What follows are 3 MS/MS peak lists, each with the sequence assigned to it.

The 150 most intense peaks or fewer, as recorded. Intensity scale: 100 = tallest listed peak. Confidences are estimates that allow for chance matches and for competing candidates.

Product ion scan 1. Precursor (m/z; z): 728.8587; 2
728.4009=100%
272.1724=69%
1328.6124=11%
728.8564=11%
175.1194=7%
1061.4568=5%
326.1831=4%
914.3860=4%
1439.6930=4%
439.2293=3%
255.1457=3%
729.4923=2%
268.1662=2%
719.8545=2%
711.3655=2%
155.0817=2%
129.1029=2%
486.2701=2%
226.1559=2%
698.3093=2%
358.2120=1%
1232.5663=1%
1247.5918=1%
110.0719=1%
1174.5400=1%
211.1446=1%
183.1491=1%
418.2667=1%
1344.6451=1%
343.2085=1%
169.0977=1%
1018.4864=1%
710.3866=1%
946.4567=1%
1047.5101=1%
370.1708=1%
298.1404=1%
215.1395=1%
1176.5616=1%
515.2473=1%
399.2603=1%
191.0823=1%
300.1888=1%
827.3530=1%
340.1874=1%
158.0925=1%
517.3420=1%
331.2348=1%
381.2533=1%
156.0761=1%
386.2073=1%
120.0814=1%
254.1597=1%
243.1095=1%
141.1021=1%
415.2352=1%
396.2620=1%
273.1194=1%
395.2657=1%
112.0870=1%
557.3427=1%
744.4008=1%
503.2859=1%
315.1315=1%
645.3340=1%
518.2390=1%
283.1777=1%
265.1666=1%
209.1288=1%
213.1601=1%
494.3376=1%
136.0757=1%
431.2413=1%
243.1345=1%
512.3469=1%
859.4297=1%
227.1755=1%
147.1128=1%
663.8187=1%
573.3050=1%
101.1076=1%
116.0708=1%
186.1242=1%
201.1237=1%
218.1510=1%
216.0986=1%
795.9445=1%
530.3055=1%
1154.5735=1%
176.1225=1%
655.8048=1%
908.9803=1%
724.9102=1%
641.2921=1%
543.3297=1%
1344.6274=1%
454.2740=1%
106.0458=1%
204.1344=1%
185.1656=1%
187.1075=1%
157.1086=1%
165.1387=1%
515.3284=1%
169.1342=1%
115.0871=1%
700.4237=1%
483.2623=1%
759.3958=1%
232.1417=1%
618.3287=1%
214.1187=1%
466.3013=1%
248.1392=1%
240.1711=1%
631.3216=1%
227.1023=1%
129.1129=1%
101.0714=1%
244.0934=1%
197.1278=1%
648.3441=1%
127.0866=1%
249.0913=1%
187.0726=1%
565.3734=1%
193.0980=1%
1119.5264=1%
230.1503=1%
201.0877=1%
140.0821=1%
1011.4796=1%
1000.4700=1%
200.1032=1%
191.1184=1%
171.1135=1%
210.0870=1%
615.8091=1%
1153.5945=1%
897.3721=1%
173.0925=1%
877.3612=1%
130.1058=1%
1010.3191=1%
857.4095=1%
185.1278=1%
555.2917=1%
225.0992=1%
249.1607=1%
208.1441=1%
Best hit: KPGLFSEGSDTYR, 0.99
Theoretical neutral mass: 1455.6994 Da
Error: +2.4 ppm
Species: Streptomyces rimosus
Observed mass: 1455.703 Da
Fragment ions: 101.1076 a1, 112.0870 immonium R-NH3, 120.0814 immonium F, 129.1129 immonium R, 136.0757 immonium Y, 157.1086 y1-H2O, 158.0925 y1-NH3, 175.1194 y1, 176.1225 y1 iso1, 208.1441 b2-H2O, 209.1288 b2-NH3, 226.1559 b2, 265.1666 b3-H2O, 268.1662 int(PGL), 283.1777 b3, 396.2620 b4, 415.2352 int(PGLF), 439.2293 y3, 543.3297 b5, 641.2921 y5, 655.8048 y12-H2O^2, 698.3093 y6, 719.8545 parent-H2O^2, 728.8564 parent^2, 827.3530 y7, 914.3860 y8, 1000.4700 b10-H2O, 1018.4864 b10, 1061.4568 y9, 1119.5264 b11, 1174.5400 y10, 1328.6124 y12

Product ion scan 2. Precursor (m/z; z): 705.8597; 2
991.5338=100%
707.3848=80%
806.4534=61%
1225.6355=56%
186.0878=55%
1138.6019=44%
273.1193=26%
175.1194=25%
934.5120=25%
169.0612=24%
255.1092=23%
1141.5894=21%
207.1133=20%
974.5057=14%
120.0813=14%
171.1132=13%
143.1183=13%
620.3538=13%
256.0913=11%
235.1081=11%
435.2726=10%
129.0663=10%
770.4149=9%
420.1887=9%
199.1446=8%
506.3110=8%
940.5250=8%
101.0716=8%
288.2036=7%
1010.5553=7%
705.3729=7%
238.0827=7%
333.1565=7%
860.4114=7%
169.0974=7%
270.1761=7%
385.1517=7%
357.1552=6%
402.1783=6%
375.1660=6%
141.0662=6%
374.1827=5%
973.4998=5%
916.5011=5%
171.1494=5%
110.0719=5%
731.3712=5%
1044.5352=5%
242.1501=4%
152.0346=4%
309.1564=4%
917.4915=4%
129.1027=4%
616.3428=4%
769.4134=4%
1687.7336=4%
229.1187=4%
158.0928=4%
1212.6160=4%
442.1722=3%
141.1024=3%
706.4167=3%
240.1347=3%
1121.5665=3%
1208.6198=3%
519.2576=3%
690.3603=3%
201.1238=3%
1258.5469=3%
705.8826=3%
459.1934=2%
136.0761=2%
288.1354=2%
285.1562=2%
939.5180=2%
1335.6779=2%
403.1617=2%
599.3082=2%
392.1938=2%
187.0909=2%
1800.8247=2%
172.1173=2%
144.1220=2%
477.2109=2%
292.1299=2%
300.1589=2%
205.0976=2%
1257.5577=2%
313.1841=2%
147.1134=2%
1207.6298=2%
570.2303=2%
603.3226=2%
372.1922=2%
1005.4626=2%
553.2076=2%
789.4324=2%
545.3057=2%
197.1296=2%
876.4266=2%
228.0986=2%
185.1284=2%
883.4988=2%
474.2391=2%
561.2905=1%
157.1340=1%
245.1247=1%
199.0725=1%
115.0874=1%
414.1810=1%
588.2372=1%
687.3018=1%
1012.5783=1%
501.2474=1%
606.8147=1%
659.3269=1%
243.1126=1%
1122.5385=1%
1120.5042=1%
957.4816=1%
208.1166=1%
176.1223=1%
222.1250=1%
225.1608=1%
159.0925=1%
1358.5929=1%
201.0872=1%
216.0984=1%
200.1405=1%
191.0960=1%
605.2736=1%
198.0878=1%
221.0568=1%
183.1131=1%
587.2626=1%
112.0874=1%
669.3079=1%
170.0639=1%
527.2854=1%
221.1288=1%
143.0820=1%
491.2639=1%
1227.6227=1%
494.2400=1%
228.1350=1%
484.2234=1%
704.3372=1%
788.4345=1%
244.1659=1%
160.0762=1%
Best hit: GQSFGQVSNAFIR, 0.99
Theoretical neutral mass: 1409.7052 Da
Error: -0.2 ppm
Species: Streptomyces rimosus
Observed mass: 1409.705 Da
Fragment ions: 101.0716 immonium Q, 112.0874 immonium R-NH3, 120.0813 immonium F, 158.0928 a2, 169.0612 b2-NH3, 170.0639 b2-NH3 iso1, 175.1194 y1, 176.1223 y1 iso1, 186.0878 b2, 187.0909 b2 iso1, 198.0878 int(QS-H2O), 200.1405 int(QV-CO), 205.0976 int(FG), 207.1133 int(SF-CO), 208.1166 int(SF-CO) iso1, 216.0984 int(QS), 228.1350 int(QV), 235.1081 int(SF), 245.1247 a3, 255.1092 b3-H2O, 256.0913 b3-NH3, 273.1193 b3, 285.1562 int(GQV), 288.2036 y2, 292.1299 int(SFG), 333.1565 int(FGQ), 392.1938 a4, 402.1783 b4-H2O, 403.1617 b4-NH3, 420.1887 b4, 435.2726 y3, 477.2109 b5, 506.3110 y4, 561.2905 y10-NH3^2, 587.2626 b6-H2O, 588.2372 b6-NH3, 603.3226 y5-NH3, 605.2736 b6, 620.3538 y5, 690.3603 y6-NH3, 789.4324 y7-NH3, 806.4534 y7, 916.5011 y8-H2O, 917.4915 y8-NH3, 934.5120 y8, 974.5057 y9-NH3, 991.5338 y9, 1121.5665 y10-NH3, 1138.6019 y10, 1207.6298 y11-H2O, 1208.6198 y11-NH3, 1225.6355 y11, 1335.6779 y12-H2O

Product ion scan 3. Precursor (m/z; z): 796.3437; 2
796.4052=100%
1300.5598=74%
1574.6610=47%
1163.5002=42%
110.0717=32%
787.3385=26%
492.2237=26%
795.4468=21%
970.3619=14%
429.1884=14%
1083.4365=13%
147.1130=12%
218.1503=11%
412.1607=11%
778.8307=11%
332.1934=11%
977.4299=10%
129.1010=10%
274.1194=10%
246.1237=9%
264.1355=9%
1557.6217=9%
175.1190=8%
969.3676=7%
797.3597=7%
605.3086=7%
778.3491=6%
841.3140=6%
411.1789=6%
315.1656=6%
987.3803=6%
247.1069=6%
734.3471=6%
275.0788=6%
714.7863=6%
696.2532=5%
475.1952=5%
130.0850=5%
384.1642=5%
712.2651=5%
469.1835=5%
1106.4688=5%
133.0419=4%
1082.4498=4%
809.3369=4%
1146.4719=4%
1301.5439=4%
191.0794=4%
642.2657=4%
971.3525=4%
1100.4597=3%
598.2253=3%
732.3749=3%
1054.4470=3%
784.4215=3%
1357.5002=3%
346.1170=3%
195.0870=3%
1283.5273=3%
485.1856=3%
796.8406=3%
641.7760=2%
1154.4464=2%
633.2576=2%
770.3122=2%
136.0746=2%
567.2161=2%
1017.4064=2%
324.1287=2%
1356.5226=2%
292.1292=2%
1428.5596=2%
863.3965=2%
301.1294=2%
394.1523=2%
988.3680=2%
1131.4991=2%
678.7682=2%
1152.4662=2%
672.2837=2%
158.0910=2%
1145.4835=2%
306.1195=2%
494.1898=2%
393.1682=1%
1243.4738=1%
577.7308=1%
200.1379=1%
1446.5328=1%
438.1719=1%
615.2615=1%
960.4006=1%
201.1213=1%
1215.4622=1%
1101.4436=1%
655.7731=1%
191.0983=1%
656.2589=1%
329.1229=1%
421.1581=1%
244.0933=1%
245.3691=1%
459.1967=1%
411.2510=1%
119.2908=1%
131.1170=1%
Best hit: QYHGENEEIC[+57.0215]NAK, 0.99
Theoretical neutral mass: 1590.6733 Da
Error: -0.3 ppm
Species: Streptomyces rimosus
Observed mass: 1590.673 Da
Fragment ions: 110.0717 immonium H, 129.1010 y1-H2O, 130.0850 y1-NH3, 133.0419 immonium C(cam), 136.0746 immonium Y, 147.1130 y1, 195.0870 int(HG), 200.1379 y2-H2O, 201.1213 y2-NH3, 218.1503 y2, 244.0933 int(EN), 264.1355 a2, 274.1194 b2-H2O, 275.0788 int(C[+57.0215]N), 292.1292 b2, 301.1294 int(YH), 306.1195 int(HGE-H2O), 315.1656 y3-NH3, 324.1287 int(HGE), 332.1934 y3, 346.1170 int(C[+57.0215]NA), 411.1789 b3-H2O, 412.1607 b3-NH3, 421.1581 b7-NH3^2, 429.1884 b3, 438.1719 int(HGEN), 469.1835 b4-NH3, 475.1952 y4-NH3, 485.1856 b8-H2O^2, 492.2237 y4, 494.1898 b8^2, 598.2253 b5-NH3, 605.3086 y5, 641.7760 y11-H2O^2, 642.2657 y11-NH3^2, 678.7682 b11-H2O^2, 712.2651 b6-NH3, 734.3471 y6, 787.3385 parent-H2O^2, 841.3140 b7-NH3, 863.3965 y7, 960.4006 y8-NH3, 969.3676 b8-H2O, 970.3619 b8-NH3, 977.4299 y8, 987.3803 b8, 1082.4498 b9-H2O, 1083.4365 b9-NH3, 1100.4597 b9, 1106.4688 y9, 1145.4835 y10-H2O, 1146.4719 y10-NH3, 1163.5002 y10, 1243.4738 b10-NH3, 1283.5273 y11-NH3, 1300.5598 y11, 1356.5226 b11-H2O, 1357.5002 b11-NH3, 1428.5596 b12-NH3

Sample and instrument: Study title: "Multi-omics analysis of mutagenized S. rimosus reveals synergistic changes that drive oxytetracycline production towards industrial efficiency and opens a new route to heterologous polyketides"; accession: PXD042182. The biological material was derived from Streptomyces rimosus subsp. rimosus. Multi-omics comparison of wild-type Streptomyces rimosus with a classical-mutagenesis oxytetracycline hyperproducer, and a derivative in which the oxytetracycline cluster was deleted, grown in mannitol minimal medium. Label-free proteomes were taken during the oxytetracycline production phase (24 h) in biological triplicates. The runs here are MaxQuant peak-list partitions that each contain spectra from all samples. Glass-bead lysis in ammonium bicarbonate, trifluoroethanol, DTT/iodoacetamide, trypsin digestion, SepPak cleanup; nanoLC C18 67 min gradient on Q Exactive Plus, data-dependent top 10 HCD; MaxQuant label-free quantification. The proteins had been digested by trypsin. Multiply charged fragments may be listed at their singly charged m/z, since the data were charge-deconvoluted.